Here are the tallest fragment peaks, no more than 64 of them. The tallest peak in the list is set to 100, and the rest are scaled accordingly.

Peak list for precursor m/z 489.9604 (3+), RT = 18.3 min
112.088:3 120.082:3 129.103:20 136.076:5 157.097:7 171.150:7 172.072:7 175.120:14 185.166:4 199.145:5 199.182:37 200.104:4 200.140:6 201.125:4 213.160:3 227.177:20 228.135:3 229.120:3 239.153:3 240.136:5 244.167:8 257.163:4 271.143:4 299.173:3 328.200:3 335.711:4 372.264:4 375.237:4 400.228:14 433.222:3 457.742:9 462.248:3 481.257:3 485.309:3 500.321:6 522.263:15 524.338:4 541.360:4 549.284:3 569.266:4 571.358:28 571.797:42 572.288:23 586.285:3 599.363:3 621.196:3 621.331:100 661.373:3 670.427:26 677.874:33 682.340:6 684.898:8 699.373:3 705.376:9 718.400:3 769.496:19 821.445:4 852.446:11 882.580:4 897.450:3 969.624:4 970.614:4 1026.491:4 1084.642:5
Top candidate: VGNLDSIVVAQKPK [0.99]
Modifications: none | Error: +9.3 ppm | Cleavages seen: 13 of 13 | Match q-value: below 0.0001 | Protein match: Bifunctional enzyme IspD/IspF (ispDF, A0A8S0W1W6) | Location: 399-412 | Neutral mass: 1466.859 Da
Peak assignments:
244.167 y(2)
372.264 y(3)
500.321 y(4)
571.358 y(5)
670.427 y(6)
769.496 y(7)
882.580 y(8)
969.624 y(9)
485.309 y(9)(2+)
1084.642 y(10)
599.363 y(11)(2+)
684.898 y(13)(2+)
157.097 b(2)
271.143 b(3)
586.285 b(6)
699.373 b(7)
661.373 b(13)(2+)
569.266 b(6)-NH3
682.340 b(7)-NH3
129.103 a(2)
299.173 internal-VAQ
328.200 internal-AQK

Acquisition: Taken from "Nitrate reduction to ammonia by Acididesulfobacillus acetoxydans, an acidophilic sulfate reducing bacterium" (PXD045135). The biological source of the sample is Acididesulfobacillus acetoxydans. The sample: strain: DSM 29876; material: cells; medium: anoxic basal medium with glycerol and yeast extract; time: mid-exponential phase; treatment: nitrate as electron acceptor (20 mM nitrate). Enzyme used for proteolysis: trypsin. Recorded with HCD fragmentation (instrument: Orbitrap Exploris 480).